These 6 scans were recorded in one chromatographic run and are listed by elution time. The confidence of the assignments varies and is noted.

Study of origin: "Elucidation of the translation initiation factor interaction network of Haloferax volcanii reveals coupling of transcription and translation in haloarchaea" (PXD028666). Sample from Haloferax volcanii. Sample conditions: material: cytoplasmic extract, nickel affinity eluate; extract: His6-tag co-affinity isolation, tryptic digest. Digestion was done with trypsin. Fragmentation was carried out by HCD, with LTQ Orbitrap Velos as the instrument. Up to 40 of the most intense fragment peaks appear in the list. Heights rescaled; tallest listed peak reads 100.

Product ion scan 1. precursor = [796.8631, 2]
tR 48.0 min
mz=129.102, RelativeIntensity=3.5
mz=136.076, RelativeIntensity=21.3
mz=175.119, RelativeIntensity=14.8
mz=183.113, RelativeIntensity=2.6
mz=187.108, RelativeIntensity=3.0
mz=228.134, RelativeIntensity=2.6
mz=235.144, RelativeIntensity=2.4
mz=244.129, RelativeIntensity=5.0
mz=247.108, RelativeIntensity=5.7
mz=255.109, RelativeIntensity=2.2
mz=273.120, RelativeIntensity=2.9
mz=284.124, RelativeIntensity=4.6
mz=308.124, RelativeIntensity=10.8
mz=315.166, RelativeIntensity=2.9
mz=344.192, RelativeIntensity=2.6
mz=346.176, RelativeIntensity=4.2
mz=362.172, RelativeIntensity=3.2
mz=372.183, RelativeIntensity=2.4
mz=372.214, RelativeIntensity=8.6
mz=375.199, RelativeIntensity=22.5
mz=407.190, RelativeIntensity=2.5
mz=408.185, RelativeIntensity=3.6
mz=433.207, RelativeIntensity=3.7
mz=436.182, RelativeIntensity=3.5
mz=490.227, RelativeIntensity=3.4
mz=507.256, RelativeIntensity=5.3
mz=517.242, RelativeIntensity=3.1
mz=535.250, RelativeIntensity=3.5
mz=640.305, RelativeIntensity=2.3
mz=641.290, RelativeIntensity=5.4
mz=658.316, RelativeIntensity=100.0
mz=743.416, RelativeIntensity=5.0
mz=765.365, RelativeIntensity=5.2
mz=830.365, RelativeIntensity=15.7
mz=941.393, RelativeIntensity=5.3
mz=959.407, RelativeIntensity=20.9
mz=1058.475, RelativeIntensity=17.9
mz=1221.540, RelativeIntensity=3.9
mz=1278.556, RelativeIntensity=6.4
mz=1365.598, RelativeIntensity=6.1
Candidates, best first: no reliable match

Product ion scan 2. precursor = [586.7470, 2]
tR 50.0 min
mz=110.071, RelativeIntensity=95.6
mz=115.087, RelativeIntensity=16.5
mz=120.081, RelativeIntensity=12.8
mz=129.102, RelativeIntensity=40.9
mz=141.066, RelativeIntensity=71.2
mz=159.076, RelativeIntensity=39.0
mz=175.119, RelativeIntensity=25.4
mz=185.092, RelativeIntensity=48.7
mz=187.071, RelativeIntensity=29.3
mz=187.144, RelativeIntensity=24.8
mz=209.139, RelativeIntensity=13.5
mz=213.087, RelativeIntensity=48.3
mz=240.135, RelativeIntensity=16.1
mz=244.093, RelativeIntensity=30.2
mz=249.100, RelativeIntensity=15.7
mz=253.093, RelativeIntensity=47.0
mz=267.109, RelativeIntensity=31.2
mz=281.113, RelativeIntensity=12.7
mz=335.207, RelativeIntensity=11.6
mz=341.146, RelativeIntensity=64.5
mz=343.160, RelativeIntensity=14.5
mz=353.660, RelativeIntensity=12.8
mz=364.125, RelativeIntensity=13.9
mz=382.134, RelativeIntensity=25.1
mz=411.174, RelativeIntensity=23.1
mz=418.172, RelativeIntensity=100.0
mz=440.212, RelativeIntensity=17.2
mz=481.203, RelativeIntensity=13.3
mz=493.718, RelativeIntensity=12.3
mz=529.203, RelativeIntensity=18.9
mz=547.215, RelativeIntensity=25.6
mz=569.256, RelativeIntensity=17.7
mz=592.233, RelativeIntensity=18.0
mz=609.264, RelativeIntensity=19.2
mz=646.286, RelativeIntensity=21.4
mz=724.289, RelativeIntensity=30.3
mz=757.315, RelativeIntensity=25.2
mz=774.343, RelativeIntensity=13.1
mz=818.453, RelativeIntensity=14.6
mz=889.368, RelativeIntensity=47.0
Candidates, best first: {"ADPDQVEHDF": 0.98}
Calculated monoisotopic mass: 1171.4782 Da; Precursor mass error: +1.1 ppm; From protein: AbrB/MazE/SpoVT family DNA-binding domain-containing protein (FQA18_13880, A0A558G8K2); Species: Haloferax volcanii
Ions assigned: y3 at 418.17 | immonium H at 110.07 | internal PDQ at 341.15 | y7 at 889.37 | a2 at 159.08 | b2 at 187.07 | y4 at 547.22 | y6-NH3 at 757.32 | internal EHD at 382.13 | y5 at 646.29 | y4-H2O at 529.20 | internal PDQVE at 569.26 | internal PDQV at 440.21 | internal DQV at 343.16 | internal EHD-H2O at 364.13 | internal VEHD at 481.20 | y6 at 774.34 | immonium F at 120.08 | y2 at 281.11 | y8++ at 493.72

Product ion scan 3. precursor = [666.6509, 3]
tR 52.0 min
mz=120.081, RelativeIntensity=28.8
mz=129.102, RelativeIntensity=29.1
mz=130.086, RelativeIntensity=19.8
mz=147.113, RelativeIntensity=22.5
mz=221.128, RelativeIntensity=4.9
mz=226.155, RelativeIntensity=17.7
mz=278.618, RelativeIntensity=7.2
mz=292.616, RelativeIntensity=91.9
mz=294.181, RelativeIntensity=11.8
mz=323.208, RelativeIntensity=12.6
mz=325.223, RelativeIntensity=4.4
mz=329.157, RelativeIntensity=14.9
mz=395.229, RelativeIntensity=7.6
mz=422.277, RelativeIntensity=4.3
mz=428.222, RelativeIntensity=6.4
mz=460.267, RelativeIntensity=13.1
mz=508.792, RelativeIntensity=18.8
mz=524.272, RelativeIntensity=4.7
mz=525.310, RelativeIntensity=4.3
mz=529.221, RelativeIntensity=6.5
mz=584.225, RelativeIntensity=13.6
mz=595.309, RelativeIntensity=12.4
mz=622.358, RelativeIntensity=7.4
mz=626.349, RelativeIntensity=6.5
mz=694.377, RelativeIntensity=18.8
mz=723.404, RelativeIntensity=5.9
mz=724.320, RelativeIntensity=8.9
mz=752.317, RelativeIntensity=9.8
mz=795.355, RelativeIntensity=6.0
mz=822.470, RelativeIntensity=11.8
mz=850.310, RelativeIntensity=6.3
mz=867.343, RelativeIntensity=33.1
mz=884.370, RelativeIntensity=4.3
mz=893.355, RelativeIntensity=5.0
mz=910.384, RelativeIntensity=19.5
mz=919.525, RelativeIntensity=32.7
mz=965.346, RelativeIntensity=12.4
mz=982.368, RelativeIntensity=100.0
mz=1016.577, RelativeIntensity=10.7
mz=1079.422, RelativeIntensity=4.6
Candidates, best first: no peptide assigned

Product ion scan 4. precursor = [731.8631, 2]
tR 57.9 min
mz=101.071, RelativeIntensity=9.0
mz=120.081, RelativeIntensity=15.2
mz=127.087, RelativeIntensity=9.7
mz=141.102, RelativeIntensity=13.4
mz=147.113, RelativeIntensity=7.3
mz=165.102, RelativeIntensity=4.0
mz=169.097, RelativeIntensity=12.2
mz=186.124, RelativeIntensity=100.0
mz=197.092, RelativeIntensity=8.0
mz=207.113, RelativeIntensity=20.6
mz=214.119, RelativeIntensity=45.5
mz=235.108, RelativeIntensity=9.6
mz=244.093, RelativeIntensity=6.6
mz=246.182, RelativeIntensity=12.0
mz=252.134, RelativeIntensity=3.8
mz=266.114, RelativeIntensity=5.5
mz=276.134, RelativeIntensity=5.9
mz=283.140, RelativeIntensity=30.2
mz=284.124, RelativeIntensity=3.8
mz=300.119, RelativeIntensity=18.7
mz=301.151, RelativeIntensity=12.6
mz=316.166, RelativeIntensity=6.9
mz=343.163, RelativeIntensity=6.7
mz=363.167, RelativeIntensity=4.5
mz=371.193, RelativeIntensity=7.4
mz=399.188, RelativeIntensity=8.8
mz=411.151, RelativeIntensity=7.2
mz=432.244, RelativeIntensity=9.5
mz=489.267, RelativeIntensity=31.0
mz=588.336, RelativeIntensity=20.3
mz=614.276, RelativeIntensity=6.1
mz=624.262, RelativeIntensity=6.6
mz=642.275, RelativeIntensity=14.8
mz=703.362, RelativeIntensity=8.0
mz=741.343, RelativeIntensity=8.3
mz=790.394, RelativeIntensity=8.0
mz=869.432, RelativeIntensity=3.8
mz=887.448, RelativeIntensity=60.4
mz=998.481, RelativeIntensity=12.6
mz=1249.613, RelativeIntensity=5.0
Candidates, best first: unassigned

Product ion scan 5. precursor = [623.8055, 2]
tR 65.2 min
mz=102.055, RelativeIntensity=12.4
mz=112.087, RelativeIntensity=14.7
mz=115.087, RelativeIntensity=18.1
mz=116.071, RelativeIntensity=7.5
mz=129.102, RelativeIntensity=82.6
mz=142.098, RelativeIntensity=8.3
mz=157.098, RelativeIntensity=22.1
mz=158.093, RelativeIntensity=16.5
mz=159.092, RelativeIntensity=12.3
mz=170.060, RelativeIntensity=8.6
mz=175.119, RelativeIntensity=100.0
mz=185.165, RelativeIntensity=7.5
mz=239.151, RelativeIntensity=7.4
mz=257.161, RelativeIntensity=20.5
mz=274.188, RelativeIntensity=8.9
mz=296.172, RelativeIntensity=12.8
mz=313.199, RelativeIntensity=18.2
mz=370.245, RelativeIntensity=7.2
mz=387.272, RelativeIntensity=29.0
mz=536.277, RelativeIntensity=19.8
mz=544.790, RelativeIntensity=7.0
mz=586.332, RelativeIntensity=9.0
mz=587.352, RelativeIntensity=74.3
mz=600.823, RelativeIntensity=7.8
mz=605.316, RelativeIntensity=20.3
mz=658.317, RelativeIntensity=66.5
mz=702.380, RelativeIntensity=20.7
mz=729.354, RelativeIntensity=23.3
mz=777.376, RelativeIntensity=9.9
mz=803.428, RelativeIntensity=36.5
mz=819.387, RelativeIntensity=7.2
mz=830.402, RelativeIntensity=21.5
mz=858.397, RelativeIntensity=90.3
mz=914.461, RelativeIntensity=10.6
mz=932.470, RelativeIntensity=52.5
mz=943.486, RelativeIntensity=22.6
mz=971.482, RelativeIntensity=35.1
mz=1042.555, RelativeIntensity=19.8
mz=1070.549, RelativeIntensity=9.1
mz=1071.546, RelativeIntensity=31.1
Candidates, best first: {"WQIIEDDTAR": 0.55}
Ions assigned: y1 at 175.12 | y8 at 932.47 | y1-NH3 at 158.09 | immonium R-NH3 at 112.09 | immonium E at 102.06 | immonium W at 159.09 | y8-H2O at 914.46 | y7 at 819.39

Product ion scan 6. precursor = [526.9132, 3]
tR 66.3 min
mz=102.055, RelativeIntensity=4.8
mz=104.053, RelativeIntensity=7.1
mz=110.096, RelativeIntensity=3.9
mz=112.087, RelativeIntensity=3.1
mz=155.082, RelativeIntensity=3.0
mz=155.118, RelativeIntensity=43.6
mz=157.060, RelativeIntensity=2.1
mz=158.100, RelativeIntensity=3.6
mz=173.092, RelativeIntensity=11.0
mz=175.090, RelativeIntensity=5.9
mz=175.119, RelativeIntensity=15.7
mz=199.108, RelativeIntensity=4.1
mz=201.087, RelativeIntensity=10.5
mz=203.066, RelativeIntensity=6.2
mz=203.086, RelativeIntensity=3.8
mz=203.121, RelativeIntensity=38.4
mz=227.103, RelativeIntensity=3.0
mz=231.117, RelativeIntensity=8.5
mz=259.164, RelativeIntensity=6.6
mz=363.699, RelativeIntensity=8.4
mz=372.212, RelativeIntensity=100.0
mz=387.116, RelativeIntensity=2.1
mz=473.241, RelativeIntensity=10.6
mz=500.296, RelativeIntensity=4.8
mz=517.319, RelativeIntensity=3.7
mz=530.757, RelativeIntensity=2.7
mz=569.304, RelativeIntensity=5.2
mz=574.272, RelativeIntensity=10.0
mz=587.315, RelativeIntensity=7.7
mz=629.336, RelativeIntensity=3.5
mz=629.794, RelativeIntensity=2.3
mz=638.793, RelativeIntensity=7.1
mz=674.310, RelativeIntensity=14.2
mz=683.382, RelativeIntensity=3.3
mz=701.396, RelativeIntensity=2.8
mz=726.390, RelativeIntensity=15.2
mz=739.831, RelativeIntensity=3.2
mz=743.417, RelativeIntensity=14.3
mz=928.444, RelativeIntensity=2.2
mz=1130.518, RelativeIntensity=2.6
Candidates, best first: {"VMAESDSDPESVRR picked at isotope +1": 0.90}
Calculated monoisotopic mass: 1576.7151 Da
Ions assigned: y6++ at 372.21 | a2 at 203.12 | y1 at 175.12 | y6-NH3 at 726.39 | y6 at 743.42 | y12++ at 674.31 | internal AE-CO at 173.09 | y8++ at 473.24 | internal AE at 201.09 | y10++ at 574.27 | b2 at 231.12 | y6-NH3++ at 363.70 | immonium M at 104.05 | y11++ at 638.79 | y4++ at 259.16 | internal SD at 203.07 | internal MA-CO at 175.09 | internal PESVR at 569.30 | immonium E at 102.06 | y4-NH3 at 500.30 | internal PE-CO at 199.11 | internal MA at 203.09 | y4 at 517.32 | y5-NH3 at 629.34 | y13++ at 739.83 | immonium R-NH3 at 112.09 | internal PE at 227.10 | y9++ at 530.76 | y10-NH3 at 1130.52 | y8-NH3 at 928.44